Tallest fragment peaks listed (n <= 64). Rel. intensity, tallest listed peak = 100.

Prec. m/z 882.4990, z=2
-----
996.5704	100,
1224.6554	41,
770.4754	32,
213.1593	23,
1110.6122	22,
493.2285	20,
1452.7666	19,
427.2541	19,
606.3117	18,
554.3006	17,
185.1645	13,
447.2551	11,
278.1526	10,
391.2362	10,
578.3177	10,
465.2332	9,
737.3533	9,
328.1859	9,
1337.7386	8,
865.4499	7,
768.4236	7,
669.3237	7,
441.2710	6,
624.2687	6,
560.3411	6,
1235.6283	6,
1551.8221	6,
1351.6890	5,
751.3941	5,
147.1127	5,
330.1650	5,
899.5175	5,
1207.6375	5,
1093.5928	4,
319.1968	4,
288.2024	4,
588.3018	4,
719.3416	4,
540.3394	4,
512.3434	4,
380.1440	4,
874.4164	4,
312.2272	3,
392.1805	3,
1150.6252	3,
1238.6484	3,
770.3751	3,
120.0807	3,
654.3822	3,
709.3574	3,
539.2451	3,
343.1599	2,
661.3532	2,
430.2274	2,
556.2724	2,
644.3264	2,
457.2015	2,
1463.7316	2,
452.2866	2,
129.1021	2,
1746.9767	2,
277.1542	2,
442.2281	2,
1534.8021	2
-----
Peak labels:
y(1)-H2O: 129.1021
y(1): 147.1127
a(2): 185.1645
b(2): 213.1593
b(3): 312.2272
y(3): 319.1968
int. LVD: 328.1859
int. DIN: 343.1599
b(4): 427.2541
y(4)-NH3: 430.2274
int. LVDI: 441.2710
int. VDIN: 442.2281
y(4): 447.2551
int. PLIQ: 452.2866
int. DINN: 457.2015
a(5): 512.3434
b(5): 540.3394
y(5): 560.3411
b(6): 654.3822
b(7)-NH3: 751.3941
b(7): 768.4236
y(7): 770.4754
y(8): 899.5175
y(9): 996.5704
y(10)-NH3: 1093.5928
y(10): 1110.6122
y(11)-NH3: 1207.6375
y(11): 1224.6554
y(12): 1337.7386
y(13): 1452.7666
y(14)-NH3: 1534.8021
y(14): 1551.8221
Putative peptide: VLVDINNPEPLIQTAK
Conf.: 99%
Next best: none
Molecular formula: C79H134N20O25 | Precursor error: +0.3 ppm | Intensity explained: 66% | Stretches of unproven order: V1-L2, P10-L11, T14-A15

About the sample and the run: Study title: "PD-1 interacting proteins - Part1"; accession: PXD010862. Species of origin: Mus musculus. Experimental condition: material: CD4+ effector T cells; extract: Strep-Tactin affinity purification of PD-1 complexes. The proteins were cleaved with trypsin. These spectra were measured on Orbitrap Fusion Lumos. Fragment m/z values are singly charged equivalents where a charge could be assigned, and as recorded otherwise.